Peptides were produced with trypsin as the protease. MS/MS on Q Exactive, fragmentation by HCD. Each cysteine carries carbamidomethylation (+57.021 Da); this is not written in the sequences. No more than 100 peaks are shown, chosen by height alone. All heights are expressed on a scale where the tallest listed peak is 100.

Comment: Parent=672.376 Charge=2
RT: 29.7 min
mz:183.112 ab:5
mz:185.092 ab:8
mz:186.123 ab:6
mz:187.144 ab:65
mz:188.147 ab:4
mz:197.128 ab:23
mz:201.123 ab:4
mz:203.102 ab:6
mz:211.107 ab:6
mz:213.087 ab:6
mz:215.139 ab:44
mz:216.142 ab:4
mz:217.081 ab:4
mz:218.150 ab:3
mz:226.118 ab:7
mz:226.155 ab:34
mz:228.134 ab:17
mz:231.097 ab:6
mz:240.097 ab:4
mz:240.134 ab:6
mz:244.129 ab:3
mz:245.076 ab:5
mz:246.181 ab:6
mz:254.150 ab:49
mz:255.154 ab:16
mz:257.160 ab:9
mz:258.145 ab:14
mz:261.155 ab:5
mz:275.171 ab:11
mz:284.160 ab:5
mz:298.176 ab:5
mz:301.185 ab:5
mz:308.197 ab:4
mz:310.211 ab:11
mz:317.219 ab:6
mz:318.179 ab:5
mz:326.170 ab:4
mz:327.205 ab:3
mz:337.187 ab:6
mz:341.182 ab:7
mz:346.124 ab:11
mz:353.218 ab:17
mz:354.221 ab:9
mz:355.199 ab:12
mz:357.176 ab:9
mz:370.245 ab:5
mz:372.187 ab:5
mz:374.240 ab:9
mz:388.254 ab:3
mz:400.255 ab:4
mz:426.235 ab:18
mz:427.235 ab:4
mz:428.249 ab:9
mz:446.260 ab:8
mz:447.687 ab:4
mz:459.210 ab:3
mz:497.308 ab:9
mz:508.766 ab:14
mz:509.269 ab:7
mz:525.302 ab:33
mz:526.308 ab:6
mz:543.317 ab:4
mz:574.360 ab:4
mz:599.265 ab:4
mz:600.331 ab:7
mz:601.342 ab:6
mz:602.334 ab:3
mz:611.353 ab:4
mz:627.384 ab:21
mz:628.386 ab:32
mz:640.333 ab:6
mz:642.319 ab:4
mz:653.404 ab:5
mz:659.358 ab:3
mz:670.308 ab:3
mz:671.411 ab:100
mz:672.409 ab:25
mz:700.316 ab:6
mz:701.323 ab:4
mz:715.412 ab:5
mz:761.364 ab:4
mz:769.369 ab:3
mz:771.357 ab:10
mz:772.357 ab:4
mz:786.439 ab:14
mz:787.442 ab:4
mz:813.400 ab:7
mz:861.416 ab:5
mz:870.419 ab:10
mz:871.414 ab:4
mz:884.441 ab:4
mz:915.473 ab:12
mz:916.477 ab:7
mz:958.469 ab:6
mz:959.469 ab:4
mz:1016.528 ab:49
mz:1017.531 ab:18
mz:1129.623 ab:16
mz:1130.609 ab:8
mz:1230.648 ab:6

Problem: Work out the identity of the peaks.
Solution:
y2	246.181
y3	317.219
y4	446.260
y5	574.360
y7	786.439
y8	915.473
y9	1016.528
y9++	508.766
y10	1129.623
y11	1230.648
b2	215.139
y4-H2O	428.249
y6-H2O	653.404
y6-H2O++	327.205
b2-H2O	197.128
b3-H2O	310.211
a2	187.144
int(PKE-H2O)	337.187
int(DPK)	341.182
int(TED)	346.124
int(PKE)	355.199
int(PKEA)	426.235
int(ITED)	459.210
int(PKEAV)	525.302
a2 isotope	188.147
b2 isotope	216.142
int(PKEA) isotope	427.235
y9++ isotope	509.269
int(PKEAV) isotope	526.308
y7 isotope	787.442
y8 isotope	916.477
y9 isotope	1017.531

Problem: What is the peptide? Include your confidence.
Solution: ITITEDPKEAVK (confidence 99%)

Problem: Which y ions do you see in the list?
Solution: y2, y3, y4, y5, y7, y8, y9, y10 and y11.